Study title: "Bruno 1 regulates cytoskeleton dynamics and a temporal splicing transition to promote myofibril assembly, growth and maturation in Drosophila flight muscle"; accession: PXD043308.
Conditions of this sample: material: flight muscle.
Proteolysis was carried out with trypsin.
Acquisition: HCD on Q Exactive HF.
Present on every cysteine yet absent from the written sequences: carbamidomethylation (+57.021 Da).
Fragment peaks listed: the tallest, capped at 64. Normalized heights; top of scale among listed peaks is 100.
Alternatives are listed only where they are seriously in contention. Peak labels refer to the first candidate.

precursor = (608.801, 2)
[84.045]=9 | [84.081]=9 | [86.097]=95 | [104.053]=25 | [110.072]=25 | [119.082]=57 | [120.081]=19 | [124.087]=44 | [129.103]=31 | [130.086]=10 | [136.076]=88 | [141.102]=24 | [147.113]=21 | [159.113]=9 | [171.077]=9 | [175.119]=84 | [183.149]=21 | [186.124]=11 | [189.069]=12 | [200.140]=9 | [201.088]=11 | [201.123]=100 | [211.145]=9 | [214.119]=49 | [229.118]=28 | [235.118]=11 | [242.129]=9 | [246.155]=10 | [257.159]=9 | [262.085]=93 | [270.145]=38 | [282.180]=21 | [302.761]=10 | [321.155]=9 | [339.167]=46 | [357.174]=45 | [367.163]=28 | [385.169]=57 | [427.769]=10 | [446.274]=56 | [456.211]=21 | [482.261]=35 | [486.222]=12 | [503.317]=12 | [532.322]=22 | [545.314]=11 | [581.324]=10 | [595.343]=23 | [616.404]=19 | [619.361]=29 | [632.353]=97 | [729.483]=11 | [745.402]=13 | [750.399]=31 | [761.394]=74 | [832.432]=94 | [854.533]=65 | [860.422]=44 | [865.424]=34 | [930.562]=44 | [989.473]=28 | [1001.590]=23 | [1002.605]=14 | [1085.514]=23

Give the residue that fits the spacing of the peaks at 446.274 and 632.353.
The distance between the peaks is 186.079, which fits the residue mass of tryptophan (W), 186.079.

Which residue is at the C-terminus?
That is arginine (R).

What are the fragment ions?
175.12,y1 +R
246.16,y2 +A
446.27,y4 +SL
632.35,y5 +W
761.39,y6 +E
832.43,y7 +A
385.17,b4
456.21,b5 +A
367.16,b4-H2O
84.05,a1
171.08,a2
357.17,a4
86.10,imm(L/I)

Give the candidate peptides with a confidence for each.
[-17.0265]-QSSVAEWSLAR
Confidence: 0.99